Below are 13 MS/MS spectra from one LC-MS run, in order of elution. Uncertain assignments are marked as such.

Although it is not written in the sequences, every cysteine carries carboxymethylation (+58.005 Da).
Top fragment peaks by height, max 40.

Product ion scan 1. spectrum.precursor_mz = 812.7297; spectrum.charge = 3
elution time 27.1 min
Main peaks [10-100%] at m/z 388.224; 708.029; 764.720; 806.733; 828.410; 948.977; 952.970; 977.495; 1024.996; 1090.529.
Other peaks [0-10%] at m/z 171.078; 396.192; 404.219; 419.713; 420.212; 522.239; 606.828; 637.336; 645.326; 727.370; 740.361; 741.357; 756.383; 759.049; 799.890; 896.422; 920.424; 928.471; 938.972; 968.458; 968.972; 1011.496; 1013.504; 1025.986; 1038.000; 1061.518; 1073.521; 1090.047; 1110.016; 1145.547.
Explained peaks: 388.22 -> y4 | 928.47 -> y10 | 606.83 -> y13++ +AGR | 756.38 -> y16++ +P[Oxidation]GE | 799.89 -> y17++ +S | 828.41 -> y18++ +G | 948.98 -> y20++ +P[Oxidation]K | 977.50 -> y21++ +G | 1061.52 -> y23++ +PA | 1090.05 -> y24++ +G | 764.72 -> y25+++ +P[Oxidation] | 419.71 -> b10++ | 968.46 -> b22++ | 1025.00 -> b23++ +L | 1110.02 -> b25++ +P[Oxidation]G | 1145.55 -> b26++ +A | 968.97 -> y21-NH3++ | 522.24 -> b7-H2O | 806.73 -> parent-H2O+++ | 171.08 -> int P[Oxidation]G | 396.19 -> int P[Oxidation]GPAG
Ranking:
1. GSP[Oxidation]GPAGP[Oxidation]KGSP[Oxidation]GEAGRP[Oxidation]GEAGLP[Oxidation]GAK (fair)

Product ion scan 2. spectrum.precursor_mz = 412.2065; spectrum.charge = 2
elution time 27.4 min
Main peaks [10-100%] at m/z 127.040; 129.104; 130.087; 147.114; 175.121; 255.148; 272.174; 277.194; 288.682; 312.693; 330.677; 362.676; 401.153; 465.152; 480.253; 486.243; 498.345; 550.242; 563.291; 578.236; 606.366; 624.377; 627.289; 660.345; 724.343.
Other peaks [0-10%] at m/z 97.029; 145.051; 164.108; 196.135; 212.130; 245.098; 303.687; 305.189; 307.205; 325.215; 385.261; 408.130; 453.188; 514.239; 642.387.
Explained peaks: 147.11 -> y1 +K | 480.25 -> y4 +M[Dioxidation]GI | 627.29 -> y5 +M[Oxidation] | 724.34 -> y6 +P | 362.68 -> y6++ | 129.10 -> y1-H2O | 130.09 -> y1-NH3 | 563.29 -> y5-CH4SO | 660.35 -> y6-CH4SO | 330.68 -> y6-CH4SO++
Ranking:
1. VPM[Oxidation]M[Dioxidation]GIK (good)
Residues the ladder does not order: M4-I6

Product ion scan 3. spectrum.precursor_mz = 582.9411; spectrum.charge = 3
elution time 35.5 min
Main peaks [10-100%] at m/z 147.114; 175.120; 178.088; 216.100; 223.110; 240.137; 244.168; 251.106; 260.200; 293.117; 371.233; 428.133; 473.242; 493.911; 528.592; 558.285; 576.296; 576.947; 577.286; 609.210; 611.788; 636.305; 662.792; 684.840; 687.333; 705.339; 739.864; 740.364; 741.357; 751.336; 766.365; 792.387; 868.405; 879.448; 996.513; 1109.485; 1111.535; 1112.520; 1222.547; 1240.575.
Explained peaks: nothing assigned
Ranking: unassigned

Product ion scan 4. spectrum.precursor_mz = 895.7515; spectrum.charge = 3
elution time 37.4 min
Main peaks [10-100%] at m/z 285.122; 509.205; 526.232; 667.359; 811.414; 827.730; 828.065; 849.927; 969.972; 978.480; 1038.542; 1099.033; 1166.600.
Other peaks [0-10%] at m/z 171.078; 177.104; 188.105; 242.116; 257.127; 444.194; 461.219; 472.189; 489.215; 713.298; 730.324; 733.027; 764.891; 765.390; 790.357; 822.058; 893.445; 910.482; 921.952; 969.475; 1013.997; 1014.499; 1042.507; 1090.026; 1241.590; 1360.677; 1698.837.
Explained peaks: 667.36 -> y7 | 811.41 -> y9 +GS | 910.48 -> y10 +V | 1038.54 -> y12 +GA | 1166.60 -> y13 +Q | 1360.68 -> y15 +GH | 764.89 -> y17++ +PA | 1698.84 -> y19 +P[Oxidation]G | 849.93 -> y19++ | 893.45 -> y20++ +S | 921.95 -> y21++ +G | 978.48 -> y22++ +P[Oxidation] | 1014.00 -> y23++ +A | 1042.51 -> y24++ +G | 1099.03 -> y25++ +P[Oxidation] | 827.73 -> y28+++ +P[Oxidation]GN | 489.22 -> b5 | 730.32 -> b8 +P[Oxidation]GA | 969.48 -> y22-H2O++ | 969.97 -> y22-NH3++ | 1090.03 -> y25-H2O++ | 472.19 -> b5-NH3 | 713.30 -> b8-NH3 | 177.10 -> a2 | 461.22 -> a5 | 171.08 -> int P[Oxidation]G | 242.12 -> int P[Oxidation]GA | 257.13 -> int QGA | 285.12 -> int P[Oxidation]GN | 526.23 -> int P[Oxidation]GNP[Oxidation]GA | 765.39 -> y17++ isotope | 828.07 -> y28+++ isotope | 1014.50 -> y23++ isotope
Ranking:
1. GFP[Oxidation]GNP[Oxidation]GAP[Oxidation]GSP[Oxidation]GPAGHQGAVGSP[Oxidation]GPAGPR (speculative)

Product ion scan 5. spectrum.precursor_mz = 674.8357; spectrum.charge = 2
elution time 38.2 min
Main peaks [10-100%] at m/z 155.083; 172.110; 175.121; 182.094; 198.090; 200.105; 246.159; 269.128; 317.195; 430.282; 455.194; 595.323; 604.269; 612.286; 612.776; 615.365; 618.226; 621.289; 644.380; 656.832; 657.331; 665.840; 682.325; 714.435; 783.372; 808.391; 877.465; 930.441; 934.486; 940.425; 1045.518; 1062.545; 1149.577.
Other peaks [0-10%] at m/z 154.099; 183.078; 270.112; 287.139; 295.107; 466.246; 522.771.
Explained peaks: 175.12 -> y1 +R | 246.16 -> y2 +A | 317.20 -> y3 +A | 430.28 -> y4 +L | 615.37 -> y6 +GQ | 714.44 -> y7 +V | 877.47 -> y8 +M[Dioxidation] | 934.49 -> y9 +G | 1062.55 -> y10 +Q | 1149.58 -> y11 +S | 200.11 -> b2 +QA | 287.14 -> b3 +S | 1045.52 -> y10-NH3 | 182.09 -> b2-H2O | 183.08 -> b2-NH3 | 269.13 -> b3-H2O | 270.11 -> b3-NH3 | 455.19 -> b5-NH3 | 618.23 -> b6-NH3 | 172.11 -> a2 | 665.84 -> parent-H2O++
Ranking:
1. QASQGM[Dioxidation]VGQLAAR (good)
Residues the ladder does not order: Q1-A2, G8-Q9

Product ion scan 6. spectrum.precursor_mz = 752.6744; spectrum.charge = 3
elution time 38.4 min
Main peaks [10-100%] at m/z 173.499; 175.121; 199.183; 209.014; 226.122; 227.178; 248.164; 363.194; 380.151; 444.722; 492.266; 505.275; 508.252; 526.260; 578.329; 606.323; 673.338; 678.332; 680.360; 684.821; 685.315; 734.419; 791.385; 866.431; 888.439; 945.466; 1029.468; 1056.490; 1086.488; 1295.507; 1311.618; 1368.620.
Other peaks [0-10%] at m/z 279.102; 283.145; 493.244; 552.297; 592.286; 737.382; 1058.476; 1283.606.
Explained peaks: 175.12 -> y1 +R | 492.27 -> y4 +P[Oxidation]GF | 678.33 -> y6 +GE | 791.39 -> y7 +P[Oxidation] | 888.44 -> y8 +P | 444.72 -> y8++ | 945.47 -> y9 +G | 552.30 -> b6 | 680.36 -> b7 +Q | 737.38 -> b8 +G | 866.43 -> b9 +E | 1368.62 -> b14 | 684.82 -> b14++ | 1056.49 -> y10-NH3
Ranking:
1. RGPP[Oxidation]GAQGEM[Oxidation]GP[Oxidation]QGPP[Oxidation]GEP[Oxidation]GFR (speculative)

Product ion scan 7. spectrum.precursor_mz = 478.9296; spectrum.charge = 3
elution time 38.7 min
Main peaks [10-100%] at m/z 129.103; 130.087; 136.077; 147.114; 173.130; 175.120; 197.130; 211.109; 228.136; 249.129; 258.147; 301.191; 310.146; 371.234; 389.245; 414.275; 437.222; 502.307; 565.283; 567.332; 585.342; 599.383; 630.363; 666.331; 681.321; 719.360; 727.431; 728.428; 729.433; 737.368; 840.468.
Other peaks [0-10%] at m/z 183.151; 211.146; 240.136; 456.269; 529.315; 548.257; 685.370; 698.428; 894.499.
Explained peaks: 175.12 -> y1 +R | 437.22 -> y3 +M[Dioxidation]V | 565.28 -> y4 +Q | 666.33 -> y5 +T | 737.37 -> y6 +A | 585.34 -> b5 | 698.43 -> b6 +L | 548.26 -> y4-NH3 | 719.36 -> y6-H2O | 240.14 -> b2-NH3 | 567.33 -> b5-H2O
Ranking:
1. KQQISLATQM[Dioxidation]VR (good)
Residues the ladder does not order: K1-S5, M10-V11

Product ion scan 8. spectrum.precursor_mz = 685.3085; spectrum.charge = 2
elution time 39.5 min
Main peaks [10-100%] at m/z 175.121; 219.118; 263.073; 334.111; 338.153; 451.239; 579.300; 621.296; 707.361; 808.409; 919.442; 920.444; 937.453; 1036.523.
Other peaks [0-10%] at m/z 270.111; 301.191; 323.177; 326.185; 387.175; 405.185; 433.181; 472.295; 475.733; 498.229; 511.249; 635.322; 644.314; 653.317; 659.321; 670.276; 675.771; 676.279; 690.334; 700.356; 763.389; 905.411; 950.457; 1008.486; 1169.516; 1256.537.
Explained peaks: 175.12 -> y1 +R | 338.15 -> y2 +M[Dioxidation] | 451.24 -> y3 +L | 579.30 -> y4 +Q | 707.36 -> y5 +Q | 808.41 -> y6 +T | 937.45 -> y7 +E | 1036.52 -> y8 +V | 334.11 -> b3 +ADM[Oxidation] | 433.18 -> b4 +V | 690.33 -> y5-NH3 | 919.44 -> y7-H2O | 270.11 -> b3-CH4SO | 498.23 -> b5-CH4SO | 405.19 -> a4 | 653.32 -> parent-CH4SO++ | 263.07 -> int DM[Oxidation] | 920.44 -> y7-H2O isotope
Ranking:
1. ADM[Oxidation]VETQQLM[Dioxidation]R (good)
Residues the ladder does not order: A1-M3

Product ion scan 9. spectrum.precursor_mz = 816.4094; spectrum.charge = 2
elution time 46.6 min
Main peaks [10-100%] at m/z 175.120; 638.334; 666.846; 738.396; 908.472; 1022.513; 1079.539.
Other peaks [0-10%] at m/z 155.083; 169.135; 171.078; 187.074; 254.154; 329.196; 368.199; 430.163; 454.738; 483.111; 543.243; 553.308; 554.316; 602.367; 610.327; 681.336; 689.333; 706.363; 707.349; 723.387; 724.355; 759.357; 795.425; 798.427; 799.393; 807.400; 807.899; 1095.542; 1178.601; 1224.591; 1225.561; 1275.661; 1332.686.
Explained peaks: 175.12 -> y1 +R | 329.20 -> y3 +GP | 554.32 -> y6 +GPA | 738.40 -> y8 +P[Oxidation]A | 795.43 -> y9 +G | 908.47 -> y10 +P[Oxidation] | 454.74 -> y10++ | 1022.51 -> y11 +N | 1079.54 -> y12 +G | 1178.60 -> y13 +V | 1275.66 -> y14 +P | 638.33 -> y14++ | 1332.69 -> y15 +G | 666.85 -> y15++ | 723.39 -> y16++ +L | 187.07 -> b2 +GE | 553.31 -> b6 | 610.33 -> b7 +G | 706.36 -> b8-H2O | 707.35 -> b8-NH3 | 807.90 -> parent-NH3++ | 155.08 -> int GP | 171.08 -> int P[Oxidation]G | 254.15 -> int GPV | 368.20 -> int PVGN
Ranking:
1. GELGPVGNP[Oxidation]GP[Oxidation]AGPAGPR (fair)
2. GELGPVGNP[Oxidation]GPAGP[Oxidation]AGPR (speculative)

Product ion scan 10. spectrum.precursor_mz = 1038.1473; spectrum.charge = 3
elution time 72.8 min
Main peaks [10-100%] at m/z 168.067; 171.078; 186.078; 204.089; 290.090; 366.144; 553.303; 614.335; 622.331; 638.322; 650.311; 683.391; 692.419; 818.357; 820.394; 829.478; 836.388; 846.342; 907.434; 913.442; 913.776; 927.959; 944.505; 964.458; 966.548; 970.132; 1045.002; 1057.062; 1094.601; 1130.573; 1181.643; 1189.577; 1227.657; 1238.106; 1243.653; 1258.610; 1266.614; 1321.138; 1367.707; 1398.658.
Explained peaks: 692.42 -> y6 | 829.48 -> y7 +H | 944.51 -> y8 +D | 1243.65 -> y11 +P[Oxidation]SV | 622.33 -> y11++ | 1045.00 -> y20++ | 1321.14 -> y26++ | 970.13 -> y29+++ +P[Oxidation]GP | 907.43 -> y17-H2O++
Ranking:
1. GFP[Oxidation]GPP[Oxidation]GPDGLP[Oxidation]GSM[Oxidation]GP[Oxidation]P[Oxidation]GTP[Oxidation]SVDHGFLVTR (speculative)

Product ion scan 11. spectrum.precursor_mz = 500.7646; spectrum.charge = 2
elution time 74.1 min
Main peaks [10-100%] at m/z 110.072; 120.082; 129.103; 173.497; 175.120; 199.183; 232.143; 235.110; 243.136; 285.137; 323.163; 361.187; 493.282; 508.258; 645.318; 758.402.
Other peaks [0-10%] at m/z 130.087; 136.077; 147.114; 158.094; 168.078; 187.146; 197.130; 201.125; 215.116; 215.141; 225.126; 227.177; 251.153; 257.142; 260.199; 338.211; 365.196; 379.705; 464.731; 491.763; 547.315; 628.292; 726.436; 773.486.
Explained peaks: 175.12 -> y1 +R | 232.14 -> y2 +G | 361.19 -> y3 +E | 508.26 -> y4 +F | 645.32 -> y5 +H | 323.16 -> y5++ | 758.40 -> y6 +L | 379.71 -> y6++ | 243.14 -> b2 +[Formyl]-LT | 493.28 -> b4 +LH | 158.09 -> y1-NH3 | 215.12 -> y2-NH3 | 628.29 -> y5-NH3 | 225.13 -> b2-H2O | 338.21 -> b3-H2O | 215.14 -> a2 | 491.76 -> parent-H2O++ | 251.15 -> int LH | 257.14 -> int HF-CO | 285.14 -> int HF | 110.07 -> immonium H | 120.08 -> immonium F
Ranking:
1. [Formyl]-LTLHFEGR (good)
Residues the ladder does not order: L1-T2

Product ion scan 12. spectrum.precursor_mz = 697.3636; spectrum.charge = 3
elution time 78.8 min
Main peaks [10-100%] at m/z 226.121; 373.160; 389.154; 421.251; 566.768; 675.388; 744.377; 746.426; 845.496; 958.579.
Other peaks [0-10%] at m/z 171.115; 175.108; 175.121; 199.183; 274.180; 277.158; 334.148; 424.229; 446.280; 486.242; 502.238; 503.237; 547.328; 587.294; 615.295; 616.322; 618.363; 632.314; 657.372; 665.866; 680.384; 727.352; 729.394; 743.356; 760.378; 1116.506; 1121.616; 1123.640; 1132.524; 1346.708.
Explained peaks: 175.12 -> y1 +R | 446.28 -> y4 +SIA | 547.33 -> y5 +T | 618.36 -> y6 +A | 675.39 -> y7 +G | 746.43 -> y8 +A | 845.50 -> y9 +V | 958.58 -> y10 +L | 1121.62 -> y11 +M[Dioxidation] | 171.12 -> b2 +VA | 503.24 -> b5 +M[Oxidation]AN | 616.32 -> b6 +I | 744.38 -> b7 +Q | 1132.52 -> b10 +PQM[Dioxidation] | 657.37 -> y7-H2O | 729.39 -> y8-NH3 | 680.38 -> b7-CH4SO | 727.35 -> b7-NH3 | 226.12 -> int QP | 389.15 -> int PQM[Dioxidation] | 502.24 -> int PQM[Dioxidation]L
Ranking:
1. VAM[Oxidation]ANIQPQM[Dioxidation]LVAGATSIAR (good)
Residues the ladder does not order: V1-A2, M3-N5, P8-Q9, S17-A19

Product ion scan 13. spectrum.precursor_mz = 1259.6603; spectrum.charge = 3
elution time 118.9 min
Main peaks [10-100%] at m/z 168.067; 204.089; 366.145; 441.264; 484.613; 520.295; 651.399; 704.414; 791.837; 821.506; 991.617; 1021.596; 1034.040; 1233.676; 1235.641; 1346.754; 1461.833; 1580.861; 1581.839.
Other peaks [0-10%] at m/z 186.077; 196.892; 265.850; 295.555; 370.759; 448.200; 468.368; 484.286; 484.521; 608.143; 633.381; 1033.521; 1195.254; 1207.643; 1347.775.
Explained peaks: nothing assigned
Ranking: no confident match

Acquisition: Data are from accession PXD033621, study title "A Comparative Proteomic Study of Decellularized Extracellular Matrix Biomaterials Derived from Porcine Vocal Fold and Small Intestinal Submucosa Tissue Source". Organism of origin: Sus scrofa. Vocal fold dECM made by NaCl lysis, nuclease and isopropanol washes, then cryomilling. Lysates run as a single stacking gel band, reduced with DTT, alkylated with iodoacetic acid, trypsin digested. Nano-LC C18 3 h gradient, Orbitrap Fusion, HCD top speed. Recorded for this sample: material: small intestinal submucosa; treatment: decellularized (commercial). Proteolysis: trypsin. MS instrument: Orbitrap Fusion.